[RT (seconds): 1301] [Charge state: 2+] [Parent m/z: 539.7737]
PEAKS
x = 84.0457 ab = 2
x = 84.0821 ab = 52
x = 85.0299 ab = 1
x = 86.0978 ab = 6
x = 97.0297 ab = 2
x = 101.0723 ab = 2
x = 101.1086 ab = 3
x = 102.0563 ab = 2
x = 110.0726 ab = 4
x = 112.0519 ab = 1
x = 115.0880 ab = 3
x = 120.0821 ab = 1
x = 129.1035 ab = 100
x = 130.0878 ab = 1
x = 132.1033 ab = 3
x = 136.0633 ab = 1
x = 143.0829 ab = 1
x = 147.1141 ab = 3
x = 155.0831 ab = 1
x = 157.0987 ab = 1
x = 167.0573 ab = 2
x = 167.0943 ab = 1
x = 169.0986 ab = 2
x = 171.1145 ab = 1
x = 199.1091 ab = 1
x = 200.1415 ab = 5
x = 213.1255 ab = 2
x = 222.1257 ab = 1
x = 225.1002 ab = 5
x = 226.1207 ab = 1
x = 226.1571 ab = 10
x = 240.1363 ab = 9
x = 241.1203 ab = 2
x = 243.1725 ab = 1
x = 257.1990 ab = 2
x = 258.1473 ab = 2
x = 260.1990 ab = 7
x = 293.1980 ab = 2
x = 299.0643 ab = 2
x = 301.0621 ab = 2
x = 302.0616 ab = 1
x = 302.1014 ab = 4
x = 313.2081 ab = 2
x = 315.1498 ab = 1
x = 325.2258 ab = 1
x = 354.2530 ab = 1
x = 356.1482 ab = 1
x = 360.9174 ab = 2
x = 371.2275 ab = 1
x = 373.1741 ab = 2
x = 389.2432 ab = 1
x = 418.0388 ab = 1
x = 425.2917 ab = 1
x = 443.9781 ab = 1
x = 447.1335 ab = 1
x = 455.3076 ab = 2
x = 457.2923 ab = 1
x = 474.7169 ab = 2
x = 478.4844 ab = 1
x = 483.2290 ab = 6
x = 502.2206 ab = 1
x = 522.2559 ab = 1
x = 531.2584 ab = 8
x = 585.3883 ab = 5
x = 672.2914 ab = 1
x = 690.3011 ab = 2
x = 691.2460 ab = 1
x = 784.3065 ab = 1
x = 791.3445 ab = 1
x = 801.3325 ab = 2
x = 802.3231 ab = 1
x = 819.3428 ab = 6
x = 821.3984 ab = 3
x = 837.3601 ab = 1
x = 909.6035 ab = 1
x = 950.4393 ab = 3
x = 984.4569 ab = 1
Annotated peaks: {"132.1033": "y1 +L", "260.1990": "y2 +K", "389.2432": "y3 +E", "821.3984": "y7", "950.4393": "y8 +E", "258.1473": "b2 +KE", "373.1741": "b3 +D", "502.2206": "b4 +E", "690.3011": "b6 +ST", "819.3428": "b7 +E", "243.1725": "y2-NH3", "371.2275": "y3-H2O", "240.1363": "b2-H2O", "241.1203": "b2-NH3", "356.1482": "b3-NH3", "672.2914": "b6-H2O", "801.3325": "b7-H2O", "802.3231": "b7-NH3", "101.1086": "a1", "791.3445": "a7", "531.2584": "parent-NH3++", "84.0457": "Imm-E-H2O", "84.0821": "Imm-K-NH3", "86.0978": "Imm-L/I", "102.0563": "Imm-E"}
Peptide call: KEDESTEKL
Conf.: 99%
PTMs: none
Elemental formula: C44H75N11O20
Calculated monoisotopic mass: 1077.5190 Da
Mass error: +12.8 ppm
Matched intensity: 38%
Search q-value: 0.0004
Source protein: E3 ubiquitin-protein ligase RAD18 (RAD18, Q9NS91)
Location: 376-384

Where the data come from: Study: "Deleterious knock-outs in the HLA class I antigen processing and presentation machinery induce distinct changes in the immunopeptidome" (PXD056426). Species of origin: Homo sapiens. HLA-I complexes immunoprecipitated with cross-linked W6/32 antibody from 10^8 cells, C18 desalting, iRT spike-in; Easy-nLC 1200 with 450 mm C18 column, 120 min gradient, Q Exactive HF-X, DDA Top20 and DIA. The sample: strain: HAP1; material: cultured cells; extract: HLA class I immunopeptides (W6/32 immunoprecipitation). Prep note: protease digestion skipped. The data were collected using HCD fragmentation.